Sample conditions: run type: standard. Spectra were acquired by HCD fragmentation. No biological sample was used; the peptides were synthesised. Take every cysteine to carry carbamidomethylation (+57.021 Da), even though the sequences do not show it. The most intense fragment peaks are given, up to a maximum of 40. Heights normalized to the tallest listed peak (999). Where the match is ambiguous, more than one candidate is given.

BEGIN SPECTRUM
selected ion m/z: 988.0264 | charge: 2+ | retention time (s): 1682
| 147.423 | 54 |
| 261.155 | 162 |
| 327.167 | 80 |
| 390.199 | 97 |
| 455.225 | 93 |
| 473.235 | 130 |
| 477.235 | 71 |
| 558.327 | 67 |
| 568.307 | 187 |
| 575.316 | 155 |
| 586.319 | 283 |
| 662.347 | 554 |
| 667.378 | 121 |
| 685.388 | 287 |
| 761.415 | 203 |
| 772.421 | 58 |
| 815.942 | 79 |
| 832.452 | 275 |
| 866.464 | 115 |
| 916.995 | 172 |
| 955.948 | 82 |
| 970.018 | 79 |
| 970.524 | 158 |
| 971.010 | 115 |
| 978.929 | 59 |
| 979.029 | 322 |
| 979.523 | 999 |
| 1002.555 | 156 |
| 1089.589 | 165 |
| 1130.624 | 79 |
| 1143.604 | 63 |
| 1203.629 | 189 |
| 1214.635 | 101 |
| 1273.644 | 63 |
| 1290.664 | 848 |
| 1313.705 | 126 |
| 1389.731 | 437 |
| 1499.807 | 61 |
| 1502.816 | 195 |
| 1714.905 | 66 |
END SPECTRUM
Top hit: AATTQLVSNSGLAVSGKENK
P(correct): 99%
PTMs: none | Molecular formula: C82H143N25O31 | Mass error: +0.0 ppm | Bonds covered: 15 of 19 | Residues whose order the peaks leave open: G11-L12, G16-K17, N19-K20
Annotated peaks: 261.155 y2; 327.167 b4-H2O; 390.199 y3; 455.225 b5-H2O; 473.235 b5; 558.327 a6; 568.307 b6-H2O; 575.316 y5; 586.319 b6; 662.347 y6; 667.378 b7-H2O; 685.388 b7; 761.415 y7; 772.421 b8; 815.942 y16++; 832.452 y8; 866.464 y17++; 916.995 y18++; 979.029 p-H2O++; 1002.555 y10; 1089.589 y11; 1143.604 b12; 1203.629 y12; 1214.635 b13; 1273.644 y13-NH3; 1290.664 y13; 1313.705 b14; 1389.731 y14; 1502.816 y15; 1714.905 b18